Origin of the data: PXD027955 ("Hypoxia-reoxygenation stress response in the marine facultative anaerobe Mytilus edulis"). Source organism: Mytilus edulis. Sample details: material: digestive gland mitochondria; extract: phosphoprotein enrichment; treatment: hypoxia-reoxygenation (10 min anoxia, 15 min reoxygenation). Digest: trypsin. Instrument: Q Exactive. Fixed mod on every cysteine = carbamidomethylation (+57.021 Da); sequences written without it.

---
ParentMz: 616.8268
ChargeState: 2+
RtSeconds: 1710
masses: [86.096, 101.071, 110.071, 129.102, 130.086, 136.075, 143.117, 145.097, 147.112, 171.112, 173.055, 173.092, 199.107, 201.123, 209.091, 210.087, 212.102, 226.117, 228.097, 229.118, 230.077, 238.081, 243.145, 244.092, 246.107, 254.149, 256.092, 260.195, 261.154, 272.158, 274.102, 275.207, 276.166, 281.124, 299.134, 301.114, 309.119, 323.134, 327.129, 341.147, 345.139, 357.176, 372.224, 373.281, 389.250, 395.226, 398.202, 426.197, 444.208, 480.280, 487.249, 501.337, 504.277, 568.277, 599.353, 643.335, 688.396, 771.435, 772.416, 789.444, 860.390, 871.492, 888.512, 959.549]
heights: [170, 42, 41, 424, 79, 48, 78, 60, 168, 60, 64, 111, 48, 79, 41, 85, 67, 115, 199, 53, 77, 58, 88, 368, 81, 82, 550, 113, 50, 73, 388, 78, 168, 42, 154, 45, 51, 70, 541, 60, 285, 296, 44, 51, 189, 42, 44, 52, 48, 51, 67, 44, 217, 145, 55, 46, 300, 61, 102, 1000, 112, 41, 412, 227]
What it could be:
  DGTAVTAIDNKK (high)
Mods: none
Molecular formula: C51H89N15O20
Calculated mass: 1231.6408 Da
Precursor neutral mass: 1231.639 Da
Order not shown by the fragments: D1-G2, A7-I8
Ions assigned: imm(L/I) = 86.10, y1-H2O = 129.10, y1-NH3 = 130.09, internal AV-CO = 143.12, internal TA-CO = 145.10, y1 = 147.11, internal AV = 171.11, b2 = 173.06, internal TA = 173.09, internal VT = 201.12, internal ID = 229.12, internal DN = 230.08, internal NK = 243.15, a3 = 246.11, internal TAV-H2O = 254.15, b3-H2O = 256.09, internal TAV = 272.16, b3 = 274.10, y2 = 275.21, b4-H2O = 327.13, b4 = 345.14, y3-NH3 = 372.22, y3 = 389.25, y7++ = 395.23, b5-H2O = 426.20, b5 = 444.21, y9++ = 480.28, y4-NH3 = 487.25, y4 = 504.28, y5-H2O = 599.35, y6 = 688.40, y7-H2O = 771.44, y7-NH3 = 772.42, y7 = 789.44, y8-NH3 = 871.49, y8 = 888.51, y9 = 959.55